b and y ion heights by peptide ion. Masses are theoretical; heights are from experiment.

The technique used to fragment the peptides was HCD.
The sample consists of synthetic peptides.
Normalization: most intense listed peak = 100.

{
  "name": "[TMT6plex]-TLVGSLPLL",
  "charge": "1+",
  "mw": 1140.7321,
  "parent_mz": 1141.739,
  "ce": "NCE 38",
  "mass_to_charge": [245.186, 331.218, 342.239, 444.302, 543.370, 600.392, 687.424, 800.508, 897.561],
  "int": [7, 88, 13, 100, 61, 56, 78, 12, 2],
  "ann": ["y(2)", "b(1)", "y(3)", "b(2)", "b(3)", "b(4)", "b(5)", "b(6)", "b(7)"]
}

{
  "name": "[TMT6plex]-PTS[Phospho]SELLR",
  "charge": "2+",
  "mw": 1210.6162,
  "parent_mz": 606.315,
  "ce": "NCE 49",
  "mass_to_charge": [175.119, 288.203, 327.223, 401.287, 428.271, 530.330, 617.362],
  "int": [100, 11, 1, 22, 6, 3, 4],
  "ann": ["y(1)", "y(2)", "b(1)", "y(3)", "b(2)", "y(4)", "y(5)"]
}

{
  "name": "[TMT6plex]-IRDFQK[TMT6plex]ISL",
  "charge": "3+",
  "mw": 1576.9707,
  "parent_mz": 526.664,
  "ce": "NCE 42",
  "mass_to_charge": [132.102, 219.134, 250.181, 307.695, 343.254, 381.229, 445.258, 499.355, 614.382, 618.369, 623.887, 689.476, 761.451, 817.534, 889.509, 964.603, 1079.630],
  "int": [30, 58, 26, 100, 29, 11, 22, 10, 22, 12, 21, 22, 16, 7, 34, 10, 5],
  "ann": ["y(1)", "y(2)", "b(2) 2+", "b(3) 2+", "b(1)", "b(4) 2+", "b(5) 2+", "b(2)", "b(3)", "y(8) 2+", "b(6) 2+", "y(4)", "b(4)", "y(5)", "b(5)", "y(6)", "y(7)"]
}

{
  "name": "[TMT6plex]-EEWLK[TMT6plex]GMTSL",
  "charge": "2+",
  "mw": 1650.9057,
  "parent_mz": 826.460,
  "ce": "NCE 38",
  "mass_to_charge": [132.102, 219.134, 320.182, 359.213, 488.255, 572.842, 601.353, 647.357, 666.873, 674.335, 717.397, 760.913, 787.419, 865.501, 978.586, 1144.677, 1164.665, 1201.698, 1293.707],
  "int": [4, 8, 2, 60, 100, 74, 70, 8, 76, 71, 51, 37, 57, 49, 26, 3, 22, 5, 16],
  "ann": ["y(1)", "y(2)", "y(3)", "b(1)", "b(2)", "b(5) 2+", "b(6) 2+", "y(9) 2+", "b(7) 2+", "b(3)", "b(8) 2+", "b(9) 2+", "b(4)", "y(6)", "y(7)", "b(5)", "y(8)", "b(6)", "y(9)"]
}

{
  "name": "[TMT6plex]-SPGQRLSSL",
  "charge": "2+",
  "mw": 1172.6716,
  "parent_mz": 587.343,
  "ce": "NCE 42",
  "mass_to_charge": [132.102, 219.134, 306.166, 317.202, 378.222, 414.255, 429.246, 434.764, 471.276, 478.280, 521.796, 575.351, 599.335, 703.410, 760.431, 857.484],
  "int": [11, 23, 5, 100, 41, 3, 4, 4, 36, 10, 21, 7, 33, 2, 8, 64],
  "ann": ["y(1)", "y(2)", "y(3)", "b(1)", "b(5) 2+", "b(2)", "y(8) 2+", "b(6) 2+", "b(3)", "b(7) 2+", "b(8) 2+", "y(5)", "b(4)", "y(6)", "y(7)", "y(8)"]
}

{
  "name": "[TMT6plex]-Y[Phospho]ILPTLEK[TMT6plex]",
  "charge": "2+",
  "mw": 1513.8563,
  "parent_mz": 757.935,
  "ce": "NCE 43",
  "mass_to_charge": [376.276, 408.755, 473.200, 505.318, 586.284, 618.402, 699.368, 719.450, 816.503, 897.468, 929.587, 1042.671, 1139.595],
  "int": [50, 1, 100, 22, 50, 13, 36, 7, 46, 2, 8, 3, 2],
  "ann": ["y(1)", "y(5) 2+", "b(1)", "y(2)", "b(2)", "y(3)", "b(3)", "y(4)", "y(5)", "b(5)", "y(6)", "y(7)", "b(7)"]
}

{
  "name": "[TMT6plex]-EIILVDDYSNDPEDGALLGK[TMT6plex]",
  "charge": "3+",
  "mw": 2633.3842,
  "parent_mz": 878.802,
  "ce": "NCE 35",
  "mass_to_charge": [359.213, 376.276, 433.297, 472.297, 546.381, 564.827, 585.381, 659.465, 698.465, 730.502, 787.524, 797.533, 902.551, 912.560, 1027.587, 1031.593, 1128.646, 1190.651, 1277.683, 1391.726, 1506.753],
  "int": [16, 59, 100, 26, 61, 6, 40, 31, 52, 5, 16, 31, 14, 20, 44, 8, 21, 11, 7, 6, 22],
  "ann": ["b(1)", "y(1)", "y(2)", "b(2)", "y(3)", "y(9) 2+", "b(3)", "y(4)", "b(4)", "y(5)", "y(6)", "b(5)", "y(7)", "b(6)", "b(7)", "y(8)", "y(9)", "b(8)", "b(9)", "b(10)", "b(11)"]
}

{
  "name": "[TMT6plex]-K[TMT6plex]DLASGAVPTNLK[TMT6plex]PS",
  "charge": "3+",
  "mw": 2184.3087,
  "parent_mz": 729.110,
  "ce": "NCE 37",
  "mass_to_charge": [203.103, 294.218, 351.731, 408.273, 443.792, 487.308, 493.298, 515.818, 542.832, 551.337, 560.361, 600.871, 673.445, 702.455, 787.488, 815.539, 886.576, 888.535, 973.608, 985.588, 1030.630, 1101.667, 1200.735],
  "int": [13, 1, 41, 11, 13, 14, 2, 70, 1, 100, 11, 27, 4, 6, 5, 2, 3, 4, 2, 16, 6, 15, 7],
  "ann": ["y(2)", "b(1) 2+", "b(2) 2+", "b(3) 2+", "b(4) 2+", "b(5) 2+", "y(7) 2+", "b(6) 2+", "y(8) 2+", "b(7) 2+", "y(3)", "b(8) 2+", "y(4)", "b(2)", "y(5)", "b(3)", "b(4)", "y(6)", "b(5)", "y(7)", "b(6)", "b(7)", "b(8)"]
}